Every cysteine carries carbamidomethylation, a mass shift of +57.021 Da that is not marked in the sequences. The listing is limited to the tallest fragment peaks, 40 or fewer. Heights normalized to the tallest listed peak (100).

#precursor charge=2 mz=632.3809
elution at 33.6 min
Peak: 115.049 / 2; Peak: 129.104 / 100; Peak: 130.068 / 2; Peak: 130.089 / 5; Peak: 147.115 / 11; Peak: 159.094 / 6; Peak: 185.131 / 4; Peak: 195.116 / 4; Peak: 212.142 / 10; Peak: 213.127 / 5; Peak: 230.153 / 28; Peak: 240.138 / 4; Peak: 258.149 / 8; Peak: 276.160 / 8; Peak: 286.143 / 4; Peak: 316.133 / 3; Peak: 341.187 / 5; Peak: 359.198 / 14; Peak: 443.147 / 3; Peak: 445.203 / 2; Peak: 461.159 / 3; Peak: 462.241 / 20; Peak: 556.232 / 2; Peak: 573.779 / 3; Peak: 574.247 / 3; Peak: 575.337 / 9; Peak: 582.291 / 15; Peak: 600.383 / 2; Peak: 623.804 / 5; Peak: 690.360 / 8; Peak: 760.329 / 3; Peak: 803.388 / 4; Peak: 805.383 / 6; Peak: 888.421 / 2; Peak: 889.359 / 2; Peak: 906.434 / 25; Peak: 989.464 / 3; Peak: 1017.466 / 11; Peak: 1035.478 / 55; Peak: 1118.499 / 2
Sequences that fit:
1) KM[Oxidation]ILTQTALTK | possible
Precursor neutral mass: 1262.747 Da
Annotated peaks: y1-NH3 at 130.089, y1 at 147.115, y2-H2O at 230.153

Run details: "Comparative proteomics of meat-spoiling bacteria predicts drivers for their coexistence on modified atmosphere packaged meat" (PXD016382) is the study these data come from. Sample conditions: material: bacterial cells; medium: meat simulation medium; time: exponential growth phase. The enzyme used for digestion was trypsin. MS/MS on Q Exactive HF-X, fragmentation by HCD.